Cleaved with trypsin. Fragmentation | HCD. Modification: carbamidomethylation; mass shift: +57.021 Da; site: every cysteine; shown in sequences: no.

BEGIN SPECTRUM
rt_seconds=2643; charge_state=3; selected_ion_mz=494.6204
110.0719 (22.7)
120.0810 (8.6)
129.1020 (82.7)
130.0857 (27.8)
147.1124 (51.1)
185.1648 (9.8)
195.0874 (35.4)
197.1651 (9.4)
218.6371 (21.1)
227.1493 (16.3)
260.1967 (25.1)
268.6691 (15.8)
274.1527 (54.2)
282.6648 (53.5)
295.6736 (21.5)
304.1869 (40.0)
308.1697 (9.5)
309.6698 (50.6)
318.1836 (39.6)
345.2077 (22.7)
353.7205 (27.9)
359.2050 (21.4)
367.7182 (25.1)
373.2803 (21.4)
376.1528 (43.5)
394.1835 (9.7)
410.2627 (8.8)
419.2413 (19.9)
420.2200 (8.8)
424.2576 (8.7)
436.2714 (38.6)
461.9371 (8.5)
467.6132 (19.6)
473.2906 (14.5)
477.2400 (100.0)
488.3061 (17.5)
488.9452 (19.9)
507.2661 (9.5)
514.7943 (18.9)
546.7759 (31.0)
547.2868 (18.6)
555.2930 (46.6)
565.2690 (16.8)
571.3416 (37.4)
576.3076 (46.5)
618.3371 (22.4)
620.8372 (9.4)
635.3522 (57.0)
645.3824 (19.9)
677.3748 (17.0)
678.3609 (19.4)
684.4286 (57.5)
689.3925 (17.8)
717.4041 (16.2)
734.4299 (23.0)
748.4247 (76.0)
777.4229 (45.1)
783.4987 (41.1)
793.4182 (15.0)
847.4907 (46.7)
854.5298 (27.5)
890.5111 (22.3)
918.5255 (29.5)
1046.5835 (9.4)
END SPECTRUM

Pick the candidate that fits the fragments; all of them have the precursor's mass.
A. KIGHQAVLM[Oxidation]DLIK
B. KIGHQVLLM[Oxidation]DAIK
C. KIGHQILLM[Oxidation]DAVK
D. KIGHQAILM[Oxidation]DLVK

Answer: A (KIGHQAVLM[Oxidation]DLIK).

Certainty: 0.99
Explained peaks:
y1-H2O: 129.1020
y6: 748.4247
y6-CH4SO: 684.4286
b6: 635.3522
b5-NH3(2+): 274.1527
b5(2+): 282.6648
y1: 147.1124
b6-NH3(2+): 309.6698
y7: 847.4907
b10(2+): 555.2930
int. LM[Oxidation]D: 376.1528
y7-CH4SO: 783.4987
b6(2+): 318.1836
b4: 436.2714
y5-CH4SO: 571.3416
int. GH: 195.0874
b10-NH3(2+): 546.7759
y8: 918.5255
y1-NH3: 130.0857
y8-CH4SO: 854.5298
b7(2+): 367.7182
y2: 260.1967
b7: 734.4299
immonium H: 110.0719
b6-NH3: 618.3371
b7-NH3(2+): 359.2050
y3: 373.2803
b4(2+): 218.6371
b4-NH3: 419.2413
prec-NH3(3+): 488.9452
y12-CH4SO(2+): 645.3824
y9-H2O(2+): 514.7943
y4: 488.3061
y12(2+): 677.3748
b7-NH3: 717.4041
prec-CH4SO(3+): 473.2906
int. GHQA: 394.1835
int. IGH: 308.1697
y9: 1046.5835
y11(2+): 620.8372
b8(2+): 424.2576